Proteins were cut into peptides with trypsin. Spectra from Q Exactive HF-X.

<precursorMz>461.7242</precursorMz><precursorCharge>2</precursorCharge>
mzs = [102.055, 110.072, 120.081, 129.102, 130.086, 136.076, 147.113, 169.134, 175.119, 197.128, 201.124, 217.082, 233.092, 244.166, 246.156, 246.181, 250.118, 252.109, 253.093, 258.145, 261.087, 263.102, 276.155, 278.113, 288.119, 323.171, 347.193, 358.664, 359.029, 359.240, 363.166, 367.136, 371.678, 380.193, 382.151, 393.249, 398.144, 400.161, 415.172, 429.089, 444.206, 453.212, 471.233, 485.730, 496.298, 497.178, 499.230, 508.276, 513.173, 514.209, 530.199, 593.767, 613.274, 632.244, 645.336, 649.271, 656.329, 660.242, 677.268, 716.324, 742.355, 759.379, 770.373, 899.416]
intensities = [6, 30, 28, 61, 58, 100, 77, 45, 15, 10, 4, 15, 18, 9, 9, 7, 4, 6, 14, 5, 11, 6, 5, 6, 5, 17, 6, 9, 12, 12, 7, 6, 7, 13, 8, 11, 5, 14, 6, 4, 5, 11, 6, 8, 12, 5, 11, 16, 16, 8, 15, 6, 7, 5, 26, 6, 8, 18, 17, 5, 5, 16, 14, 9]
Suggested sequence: YNHDFVK, secure, 99%
Mods: none
Formula: C43H59N11O12
Monoisotopic mass: 921.4345 Da
Precursor mass error: -0.7 ppm
Backbone bonds with an ion: 6 of 6
Order not shown by the fragments: none
Interpreted peaks:
mz,ion
110.072,immonium H
120.081,immonium F
129.102,y1-H2O+
130.086,y1-NH3+
136.076,immonium Y
147.113,y1+
246.181,y2+
250.118,a2+
252.109,internal NH
253.093,internal HD
261.087,b2-NH3+
263.102,internal DF
278.113,b2+
323.171,y5++
367.136,internal NHD
371.678,y6-NH3++
380.193,y6++
393.249,y3+
398.144,b3-NH3+
400.161,internal HDF
415.172,b3+
453.212,p-NH3++
499.230,internal HDFV
508.276,y4+
513.173,b4-NH3+
530.199,b4+
645.336,y5+
649.271,a5+
660.242,b5-NH3+
677.268,b5+
742.355,y6-NH3+
759.379,y6+